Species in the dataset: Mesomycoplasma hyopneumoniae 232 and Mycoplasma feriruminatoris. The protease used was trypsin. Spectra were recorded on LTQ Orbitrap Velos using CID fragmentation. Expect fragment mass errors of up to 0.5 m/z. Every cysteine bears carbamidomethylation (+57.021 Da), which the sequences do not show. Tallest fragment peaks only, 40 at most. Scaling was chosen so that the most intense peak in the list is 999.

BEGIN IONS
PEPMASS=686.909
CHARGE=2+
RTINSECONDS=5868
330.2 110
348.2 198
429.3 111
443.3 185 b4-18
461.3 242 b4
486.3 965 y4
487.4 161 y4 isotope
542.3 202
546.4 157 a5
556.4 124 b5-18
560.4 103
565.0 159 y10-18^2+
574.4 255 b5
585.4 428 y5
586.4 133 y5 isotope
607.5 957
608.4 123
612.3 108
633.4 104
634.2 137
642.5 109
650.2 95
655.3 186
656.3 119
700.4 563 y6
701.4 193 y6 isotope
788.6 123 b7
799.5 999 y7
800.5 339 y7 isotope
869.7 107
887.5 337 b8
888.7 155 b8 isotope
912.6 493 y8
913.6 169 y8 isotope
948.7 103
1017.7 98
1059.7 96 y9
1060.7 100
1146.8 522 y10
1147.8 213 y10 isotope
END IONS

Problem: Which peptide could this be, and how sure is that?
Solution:
1. ILSFLVDVPIEK	near certain

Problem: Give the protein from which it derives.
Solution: Recombination protein RecR (recR, Q601T0, Mesomycoplasma hyopneumoniae), residues 27 to 38.

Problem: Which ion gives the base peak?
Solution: The signal at m/z 799.5 is annotated y7: the last 7 residues (VDVPIEK), charge 1+.